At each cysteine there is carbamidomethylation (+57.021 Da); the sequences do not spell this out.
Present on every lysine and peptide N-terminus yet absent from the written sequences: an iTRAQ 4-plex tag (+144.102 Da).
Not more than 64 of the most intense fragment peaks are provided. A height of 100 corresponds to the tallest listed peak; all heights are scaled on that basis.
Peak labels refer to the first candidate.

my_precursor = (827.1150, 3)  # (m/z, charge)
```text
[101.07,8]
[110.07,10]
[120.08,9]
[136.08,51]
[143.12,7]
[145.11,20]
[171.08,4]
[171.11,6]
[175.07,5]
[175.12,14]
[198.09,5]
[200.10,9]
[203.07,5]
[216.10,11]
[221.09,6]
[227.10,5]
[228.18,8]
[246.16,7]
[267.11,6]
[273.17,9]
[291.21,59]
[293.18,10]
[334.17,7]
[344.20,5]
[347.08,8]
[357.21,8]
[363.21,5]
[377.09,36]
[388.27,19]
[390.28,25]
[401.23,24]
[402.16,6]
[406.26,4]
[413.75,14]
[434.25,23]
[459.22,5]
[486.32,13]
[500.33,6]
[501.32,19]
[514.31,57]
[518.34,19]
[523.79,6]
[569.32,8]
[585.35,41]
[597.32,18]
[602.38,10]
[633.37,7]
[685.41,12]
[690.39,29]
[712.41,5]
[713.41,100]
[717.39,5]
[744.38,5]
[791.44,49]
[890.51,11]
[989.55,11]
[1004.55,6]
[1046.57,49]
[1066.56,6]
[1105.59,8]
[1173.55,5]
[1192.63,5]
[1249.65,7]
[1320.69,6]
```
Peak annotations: 291.21: y1 +K | 390.28: y2 +V | 518.34: y3 +Q | 633.37: y4 +D | 690.39: y5 +G | 791.44: y6 +T | 890.51: y7 +V | 1004.55: y8 +N | 1105.59: y9 +T | 1192.63: y10 +S | 1249.65: y11 +G | 1320.69: y12 +A | 717.39: y13 2+ +I | 273.17: b1 +Q | 344.20: b2 +A | 401.23: b3 +G | 514.31: b4 +I | 585.35: b5 +A | 713.41: b6 +Q | 989.55: b8 +LY | 1046.57: b9 +G | 500.33: y3-H2O | 501.32: y3-NH3 | 486.32: a4 | 685.41: a6 | 143.12: internal GI-CO | 171.11: internal GI | 198.09: internal TN-H2O | 200.10: internal AQ | 216.10: internal TN | 221.09: internal YG | 334.17: internal LYG | 402.16: internal TGDQ | 101.07: imm Q | 136.08: imm Y | 145.11: intact tag
Peptide call: QAGIAQLYGIAGSTNVTGDQVK 99%
Elemental formula: C102[13C]6H179N29[15N]2O35 | Matched intensity: 73% | Source protein: Fructose-1,6-bisphosphatase 1 (Fbp1, Q9QXD6) | Residues the ladder does not order: L7-Y8

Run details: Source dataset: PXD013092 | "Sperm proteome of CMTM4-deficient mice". The sample comes from Mus musculus. Experimental condition: material: sperm; itraq mix: Cmtm4 knockout and wild type. Protein cleavage by trypsin. Instrument used: Q Exactive.